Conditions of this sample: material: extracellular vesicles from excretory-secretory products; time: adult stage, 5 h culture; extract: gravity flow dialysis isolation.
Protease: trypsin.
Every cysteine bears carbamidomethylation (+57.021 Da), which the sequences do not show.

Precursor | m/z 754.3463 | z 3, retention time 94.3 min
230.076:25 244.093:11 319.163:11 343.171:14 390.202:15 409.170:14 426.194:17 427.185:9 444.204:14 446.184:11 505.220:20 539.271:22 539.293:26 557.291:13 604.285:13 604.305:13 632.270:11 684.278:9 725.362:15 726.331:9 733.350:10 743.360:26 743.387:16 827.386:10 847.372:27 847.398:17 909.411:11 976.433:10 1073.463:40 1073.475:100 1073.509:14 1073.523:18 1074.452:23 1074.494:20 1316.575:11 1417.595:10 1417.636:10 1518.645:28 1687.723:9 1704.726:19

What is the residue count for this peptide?
20 amino acid residues.

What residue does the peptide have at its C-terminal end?
Lysine, symbol K.

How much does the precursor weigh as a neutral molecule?
2260.017 Da, calculated as (m/z − 1.00728) × 3.

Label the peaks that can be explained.
- 319.163: y3 +GDK
- 390.202: y4 +A
- 505.220: y5 +D
- 604.285: y6 +V
- 733.350: y7 +E
- 847.372: y8 +N
- 976.433: y9 +E
- 1073.475: y10 +P
- 1316.575: y12 +DQ
- 1417.595: y13 +T
- 1518.645: y14 +T
- 1704.726: y15 +W
- 909.411: y16 2+ +L
- 1073.509: y19 2+ +NLT
- 230.076: b2 +DN
- 444.204: b4 +LT
- 557.291: b5 +L
- 743.360: b6 +W
- 1687.723: y15-NH3
- 426.194: b4-H2O
- 427.185: b4-NH3
- 725.362: b6-H2O
- 827.386: b7-NH3
- 244.093: internal DQ
- 446.184: internal TTDQ
- 684.278: internal PENEVD

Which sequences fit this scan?
  DNLTLWTTDQPENEVDAGDK, 0.99

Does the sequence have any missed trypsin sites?
The peptide contains none.